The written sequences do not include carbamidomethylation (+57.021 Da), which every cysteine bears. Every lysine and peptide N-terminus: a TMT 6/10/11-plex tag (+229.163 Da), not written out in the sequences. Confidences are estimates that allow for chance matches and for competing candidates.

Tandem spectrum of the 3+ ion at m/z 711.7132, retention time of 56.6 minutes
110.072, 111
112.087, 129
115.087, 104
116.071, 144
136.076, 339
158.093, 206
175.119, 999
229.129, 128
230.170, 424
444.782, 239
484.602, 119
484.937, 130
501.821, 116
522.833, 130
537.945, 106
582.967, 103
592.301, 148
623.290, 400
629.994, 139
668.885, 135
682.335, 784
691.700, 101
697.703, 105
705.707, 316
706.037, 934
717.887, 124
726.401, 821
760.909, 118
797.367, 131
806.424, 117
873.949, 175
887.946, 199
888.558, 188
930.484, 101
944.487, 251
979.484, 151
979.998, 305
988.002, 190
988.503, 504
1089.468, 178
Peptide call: KSVDRYEDCYLAR [99%]
Modifications: only the fixed ones; Elemental formula: C87[13C]8H151N23[15N]2O28S; Matched intensity: 70%; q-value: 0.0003; Organism: Felis catus; Measured neutral mass: 2132.118 Da; Order taken from the database: K1-D4, Y6-E7, C9-Y10
Peak labels: 112.087 is immonium R-NH3, 136.076 is immonium Y, 158.093 is y1-NH3, 175.119 is y1, 229.129 is y2-NH3, 230.170 is whole tag, 444.782 is b4++, 522.833 is b5++, 623.290 is y9++, 668.885 is b7++, 682.335 is y5, 705.707 is precursor-H2O+++, 706.037 is precursor-NH3+++, 717.887 is b8-NH3++, 726.401 is b8++, 797.367 is y6, 887.946 is b10++, 888.558 is b4, 944.487 is b11++, 1089.468 is y8

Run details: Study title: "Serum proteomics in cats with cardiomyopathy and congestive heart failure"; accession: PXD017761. The analysed material came from Felis catus. Recorded for this sample: material: serum. Proteolytic enzyme: trypsin. Which instrument? Q Exactive.